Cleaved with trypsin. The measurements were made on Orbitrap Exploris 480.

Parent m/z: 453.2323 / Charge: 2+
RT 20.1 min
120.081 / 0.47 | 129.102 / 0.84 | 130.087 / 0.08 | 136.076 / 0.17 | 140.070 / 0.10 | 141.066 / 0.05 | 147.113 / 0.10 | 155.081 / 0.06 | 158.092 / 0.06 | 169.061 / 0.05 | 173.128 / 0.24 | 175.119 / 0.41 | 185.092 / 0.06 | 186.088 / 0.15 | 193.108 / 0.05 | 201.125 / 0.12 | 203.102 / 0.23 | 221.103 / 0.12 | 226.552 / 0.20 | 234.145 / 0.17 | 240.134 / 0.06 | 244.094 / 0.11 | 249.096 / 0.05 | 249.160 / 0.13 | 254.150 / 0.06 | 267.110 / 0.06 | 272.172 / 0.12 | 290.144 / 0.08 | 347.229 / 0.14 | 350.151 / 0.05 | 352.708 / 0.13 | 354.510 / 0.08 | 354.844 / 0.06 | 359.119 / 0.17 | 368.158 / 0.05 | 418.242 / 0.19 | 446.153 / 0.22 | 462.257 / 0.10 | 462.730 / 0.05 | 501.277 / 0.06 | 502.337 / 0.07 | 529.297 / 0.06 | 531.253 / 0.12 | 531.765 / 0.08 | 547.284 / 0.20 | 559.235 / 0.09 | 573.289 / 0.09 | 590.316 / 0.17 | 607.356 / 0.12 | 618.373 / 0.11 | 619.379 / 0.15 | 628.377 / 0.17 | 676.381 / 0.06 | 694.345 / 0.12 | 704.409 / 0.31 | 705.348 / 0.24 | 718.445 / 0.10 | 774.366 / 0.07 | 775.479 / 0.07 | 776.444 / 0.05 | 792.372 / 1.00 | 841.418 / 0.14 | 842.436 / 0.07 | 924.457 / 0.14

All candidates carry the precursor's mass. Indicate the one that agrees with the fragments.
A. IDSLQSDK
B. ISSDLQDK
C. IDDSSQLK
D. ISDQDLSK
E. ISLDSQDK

The answer is ISDQDLSK, option D. b and y ions matched: 3 for A, 4 for B, 2 for C, 9 for D and 4 for E.

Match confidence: 99%
Peak labels:
- 129.102: y1-H2O
- 130.087: y1-NH3
- 147.113: y1
- 173.128: a2
- 201.125: b2
- 234.145: y2
- 347.229: y3
- 359.119: int DQD
- 446.153: int SDQD
- 462.257: y4
- 559.235: b5
- 573.289: y5-NH3
- 590.316: y5
- 705.348: y6
- 774.366: y7-H2O
- 792.372: y7
Probable second peptide in the scan: TEHM[Oxidation]FFEKDR/3 at m/z 452.54, with y1 175.119, y2 290.144, b3 368.158, y3 418.242, y4 547.284, y6 841.418